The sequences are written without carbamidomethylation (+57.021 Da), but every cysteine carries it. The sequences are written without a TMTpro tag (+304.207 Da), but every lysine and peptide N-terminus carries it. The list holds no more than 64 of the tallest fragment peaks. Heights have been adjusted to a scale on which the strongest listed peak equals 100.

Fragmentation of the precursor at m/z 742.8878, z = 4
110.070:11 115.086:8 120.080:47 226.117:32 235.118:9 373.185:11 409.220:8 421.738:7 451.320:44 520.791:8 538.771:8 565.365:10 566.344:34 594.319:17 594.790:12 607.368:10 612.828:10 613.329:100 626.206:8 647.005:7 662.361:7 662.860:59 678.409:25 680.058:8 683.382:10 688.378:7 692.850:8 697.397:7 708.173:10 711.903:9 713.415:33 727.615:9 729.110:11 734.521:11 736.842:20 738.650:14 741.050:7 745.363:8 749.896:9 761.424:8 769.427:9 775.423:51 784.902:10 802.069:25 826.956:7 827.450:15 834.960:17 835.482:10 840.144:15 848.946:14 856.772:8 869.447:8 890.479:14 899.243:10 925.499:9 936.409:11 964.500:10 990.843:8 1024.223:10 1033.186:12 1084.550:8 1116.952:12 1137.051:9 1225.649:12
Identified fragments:
451.320  y1
566.344  y2
713.415  y3
827.450  y4
1084.550  y7
1225.649  b5
613.329  b5^2
662.860  b6^2
775.423  b8^2
848.946  b9^2
890.479  b10-18^2
226.117  PQ internal
373.185  PQF internal
120.080  imm. F
Possible sequences:
1) EKEDDVPQFTSAGENFDK (0.99)
Molecular formula: C112[13C]21H205N25[15N]6O44
Mass error: -2.1 ppm
Matched intensity: 48%
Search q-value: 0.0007
Source protein: Cytosol aminopeptidase (LAP3, P28838)
Position in protein: 44-61
Residues the ladder does not order: E1-D5, P7-Q8, T10-S11, A12-E14

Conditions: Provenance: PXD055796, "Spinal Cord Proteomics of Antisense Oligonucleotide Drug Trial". This sample is of Homo sapiens origin. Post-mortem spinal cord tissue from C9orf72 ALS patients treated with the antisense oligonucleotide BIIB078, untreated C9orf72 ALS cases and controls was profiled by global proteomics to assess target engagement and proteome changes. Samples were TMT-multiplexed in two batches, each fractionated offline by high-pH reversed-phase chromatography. The sample: run type: fraction series; material: spinal cord tissue; extract: high-pH reversed-phase peptide fraction; fraction: 60. Proteins were cut into peptides with trypsin. Mass spectrometer Orbitrap Astral, fragmentation HCD.